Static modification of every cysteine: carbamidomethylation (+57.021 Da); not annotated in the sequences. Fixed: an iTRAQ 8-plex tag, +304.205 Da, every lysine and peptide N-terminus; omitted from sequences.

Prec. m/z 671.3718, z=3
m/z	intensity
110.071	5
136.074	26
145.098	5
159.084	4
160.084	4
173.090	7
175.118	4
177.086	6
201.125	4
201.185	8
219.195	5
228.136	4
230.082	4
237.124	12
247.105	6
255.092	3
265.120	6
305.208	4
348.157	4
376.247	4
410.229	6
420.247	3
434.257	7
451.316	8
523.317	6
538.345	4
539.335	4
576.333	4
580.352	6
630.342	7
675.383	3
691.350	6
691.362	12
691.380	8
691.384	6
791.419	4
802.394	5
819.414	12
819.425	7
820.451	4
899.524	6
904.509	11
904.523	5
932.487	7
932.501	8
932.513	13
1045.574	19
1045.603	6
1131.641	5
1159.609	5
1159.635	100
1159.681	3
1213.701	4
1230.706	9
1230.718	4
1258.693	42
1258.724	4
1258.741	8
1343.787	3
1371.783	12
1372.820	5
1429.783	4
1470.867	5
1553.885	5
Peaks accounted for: {"136.074": "imm(Y)", "145.098": "internal-TA-CO", "173.090": "internal-TA", "177.086": "y2", "201.125": "internal-VT", "237.124": "internal-TY-CO", "247.105": "internal-TY-H2O", "265.120": "internal-TY", "576.333": "b2", "691.362": "b3", "802.394": "b4-NH3", "819.425": "b4", "904.509": "a5", "932.513": "b5", "1045.603": "b6", "1131.641": "a7", "1159.635": "b7", "1230.706": "a8", "1258.693": "b8", "1343.787": "a9", "1371.783": "b9", "1470.867": "b10", "1553.885": "b11-H2O"}
First choice: RDDQILNVLVTYTAS 0.99
Modified residues: only the fixed ones
Chemical formula: C81[13C]7H146N23[15N]O29
Share of listed intensity explained: 58%
Precursor neutral mass: 2011.094 Da
Order not fixed by the main ion series: R1-D2, T11-T13, A14-S15

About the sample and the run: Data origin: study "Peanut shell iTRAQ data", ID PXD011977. Source organism: Arachis hypogaea. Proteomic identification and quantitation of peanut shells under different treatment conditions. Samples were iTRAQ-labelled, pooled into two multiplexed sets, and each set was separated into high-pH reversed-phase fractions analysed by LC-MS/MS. Proteins were subjected to digestion with trypsin. Analysis was carried out on TripleTOF 5600.